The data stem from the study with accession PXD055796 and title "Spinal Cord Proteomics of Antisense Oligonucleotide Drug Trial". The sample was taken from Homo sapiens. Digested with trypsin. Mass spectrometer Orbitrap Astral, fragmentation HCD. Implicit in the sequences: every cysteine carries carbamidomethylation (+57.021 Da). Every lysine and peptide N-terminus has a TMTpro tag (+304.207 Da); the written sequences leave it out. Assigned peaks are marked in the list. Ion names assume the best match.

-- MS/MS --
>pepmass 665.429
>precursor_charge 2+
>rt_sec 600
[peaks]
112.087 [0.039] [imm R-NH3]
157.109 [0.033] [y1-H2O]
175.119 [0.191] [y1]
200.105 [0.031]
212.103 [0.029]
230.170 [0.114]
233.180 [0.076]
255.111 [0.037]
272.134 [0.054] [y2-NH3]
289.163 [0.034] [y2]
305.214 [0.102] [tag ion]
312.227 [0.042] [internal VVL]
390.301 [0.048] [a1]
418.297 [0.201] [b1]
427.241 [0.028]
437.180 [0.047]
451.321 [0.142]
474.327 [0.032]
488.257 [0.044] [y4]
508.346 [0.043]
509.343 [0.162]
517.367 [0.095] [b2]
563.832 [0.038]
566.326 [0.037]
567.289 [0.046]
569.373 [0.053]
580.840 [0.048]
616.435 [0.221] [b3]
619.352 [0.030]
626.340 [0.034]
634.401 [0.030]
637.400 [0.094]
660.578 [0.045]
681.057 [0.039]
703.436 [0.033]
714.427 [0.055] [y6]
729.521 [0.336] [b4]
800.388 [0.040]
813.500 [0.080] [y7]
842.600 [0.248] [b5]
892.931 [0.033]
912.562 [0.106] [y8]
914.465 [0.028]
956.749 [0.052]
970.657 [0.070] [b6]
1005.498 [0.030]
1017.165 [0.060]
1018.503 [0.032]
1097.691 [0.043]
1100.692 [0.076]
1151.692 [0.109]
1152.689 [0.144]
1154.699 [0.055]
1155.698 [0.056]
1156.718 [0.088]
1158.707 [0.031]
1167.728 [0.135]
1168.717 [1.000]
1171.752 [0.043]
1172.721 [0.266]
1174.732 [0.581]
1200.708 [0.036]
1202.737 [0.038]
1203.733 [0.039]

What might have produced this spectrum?
LVVLLQANR
Assignment confidence: very high